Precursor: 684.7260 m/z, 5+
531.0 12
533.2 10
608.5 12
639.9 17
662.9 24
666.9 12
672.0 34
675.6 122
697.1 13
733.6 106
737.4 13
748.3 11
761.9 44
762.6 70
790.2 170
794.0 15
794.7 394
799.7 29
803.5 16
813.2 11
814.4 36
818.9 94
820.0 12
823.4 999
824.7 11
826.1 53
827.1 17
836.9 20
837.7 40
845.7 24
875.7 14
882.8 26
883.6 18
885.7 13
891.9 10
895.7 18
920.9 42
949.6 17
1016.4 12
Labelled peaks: 826.1 = y14^2; 799.7 = y20^3; 882.8 = y22^3 +HL
Best candidate: MDEDGILHLDRVEFVFEKEGPPEESTWSK (confidence 90%)
Mods: none
Molecular formula: C152H227N37O51S
Calculated monoisotopic mass: 3418.6027 Da
Order taken from the database: M1-L7, H8-L9, D10-V15, F16-K29

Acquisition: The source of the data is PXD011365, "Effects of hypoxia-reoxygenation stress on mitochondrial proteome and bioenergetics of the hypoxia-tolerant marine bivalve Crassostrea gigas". Sample source (organism): Magallana gigas. Sample conditions: material: gill mitochondria. Cleavage enzyme: trypsin. The fragmentation method was CID. The fragment scans are low resolution (about ±0.5 m/z).